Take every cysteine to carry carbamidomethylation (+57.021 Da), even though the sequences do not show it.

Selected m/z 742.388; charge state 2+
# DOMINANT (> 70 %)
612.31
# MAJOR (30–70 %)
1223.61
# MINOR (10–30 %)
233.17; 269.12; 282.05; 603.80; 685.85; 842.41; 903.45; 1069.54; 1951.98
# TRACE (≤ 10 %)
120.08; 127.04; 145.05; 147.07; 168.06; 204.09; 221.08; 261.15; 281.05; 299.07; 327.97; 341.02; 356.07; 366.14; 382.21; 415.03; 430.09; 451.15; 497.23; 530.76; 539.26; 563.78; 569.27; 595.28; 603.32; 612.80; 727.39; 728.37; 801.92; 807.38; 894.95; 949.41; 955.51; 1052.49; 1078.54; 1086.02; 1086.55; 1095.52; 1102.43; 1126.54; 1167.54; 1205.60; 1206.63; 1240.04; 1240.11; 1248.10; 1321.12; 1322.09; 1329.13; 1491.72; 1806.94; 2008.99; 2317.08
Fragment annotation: 612.31 (y11^2), 1223.61 (y11), 233.17 (a2), 603.80 (y11-17^2), 685.85 (y12^2), 1069.54 (y9), 842.41 (y7), 269.12 (int. PGN), 727.39 (y6), 1126.54 (y10), 955.51 (y8), 563.78 (y10^2), 1205.60 (y11-18), 497.23 (int. PGNLD)
Peptide call: IFPGNLDNNSHKK
Conf.: 99%
Lower-ranked matches: none in contention
Mods: none; Formula: C65H102N20O20; Matched intensity: 49%; Bonds covered: 7 of 12; Stretches of unproven order: N8-K13

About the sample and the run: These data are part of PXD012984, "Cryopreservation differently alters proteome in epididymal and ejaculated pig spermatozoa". Sampled organism(s): Sus scrofa domesticus. Sample conditions: material: spermatozoa. Protein digestion was performed with trypsin. What were the spectra measured on? TripleTOF 5600.